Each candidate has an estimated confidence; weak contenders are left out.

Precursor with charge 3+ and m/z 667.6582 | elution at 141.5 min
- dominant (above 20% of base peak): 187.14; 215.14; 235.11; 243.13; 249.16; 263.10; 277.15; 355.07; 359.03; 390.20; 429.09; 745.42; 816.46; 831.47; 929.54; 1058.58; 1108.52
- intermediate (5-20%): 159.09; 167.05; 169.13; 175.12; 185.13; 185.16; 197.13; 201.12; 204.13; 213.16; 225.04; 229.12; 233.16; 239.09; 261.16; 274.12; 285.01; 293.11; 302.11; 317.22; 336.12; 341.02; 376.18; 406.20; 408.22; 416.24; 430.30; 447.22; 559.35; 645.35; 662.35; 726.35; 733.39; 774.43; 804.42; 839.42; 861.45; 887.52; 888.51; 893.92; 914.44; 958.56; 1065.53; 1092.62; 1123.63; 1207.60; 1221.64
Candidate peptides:
1) LTGYDLMVGHWEFTFGK 0.90
PTMs: none
Precursor mass error: +1.3 ppm
Matched intensity: 12%
Bonds covered: 5 of 16
Observed mass: 1999.953 Da
Order not shown by the fragments: L1-T2, G3-M7, G9-H10, W11-F15, G16-K17
Peak labels: 159.09 is imm(W) | 187.14 is a2 | 197.13 is b2-H2O | 204.13 is y2 | 215.14 is b2 | 893.92 is y15++ | 914.44 is y7 | 1108.52 is y9 | 1207.60 is y10

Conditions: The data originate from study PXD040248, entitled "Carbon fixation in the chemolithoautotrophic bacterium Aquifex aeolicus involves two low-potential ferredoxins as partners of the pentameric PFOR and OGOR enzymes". Species sampled: Aquifex aeolicus. Recorded for this sample: strain: VF5; material: cells; medium: SME mineral medium with thiosulfate under H2/CO2; time: late exponential phase; extract: total protein extract (5% SDS), S-Trap digestion. Peptides were produced with trypsin as the protease. Fragmentation: HCD; instrument: Q Exactive.